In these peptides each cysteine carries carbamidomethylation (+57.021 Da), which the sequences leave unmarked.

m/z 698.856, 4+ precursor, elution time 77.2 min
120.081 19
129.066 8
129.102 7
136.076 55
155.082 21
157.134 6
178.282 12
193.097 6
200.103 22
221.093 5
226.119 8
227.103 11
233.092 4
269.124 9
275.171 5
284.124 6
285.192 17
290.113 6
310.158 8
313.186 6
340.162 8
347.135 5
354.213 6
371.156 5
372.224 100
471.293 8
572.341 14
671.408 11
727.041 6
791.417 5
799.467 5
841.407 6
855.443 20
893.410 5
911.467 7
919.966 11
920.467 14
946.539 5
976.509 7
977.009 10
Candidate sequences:
1. AGAISASGPELEGAGHSK(bio)FQVTVPGAK | 85%
Modified residues: biotinylation on K18; Monoisotopic mass: 2791.3963 Da; Bond coverage: 14 of 26; Stretches of unproven order: A1-G2, S5-E10, G13-A14, G15-K18, G25-K27
Peak assignments: 275.171 = y3, 372.224 = y4, 471.293 = y5, 572.341 = y6, 671.408 = y7, 799.467 = y8, 946.539 = y9, 791.417 = y13 2+, 855.443 = y15 2+, 919.966 = y16 2+, 976.509 = y17 2+, 129.066 = b2, 200.103 = b3, 313.186 = b4, 841.407 = b10, 129.102 = y1-H2O, 354.213 = y4-H2O, 285.192 = a4, 155.082 = internal-GP, 226.119 = internal-PGA, 227.103 = internal-PE, 284.124 = internal-GPE, 371.156 = internal-SGPE, 120.081 = imm. F, 920.467 = y16 2+ M+1, 977.009 = y17 2+ M+1

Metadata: Derived from Mus musculus. The protease used was trypsin. Instrument: LTQ Orbitrap (fragmentation by HCD).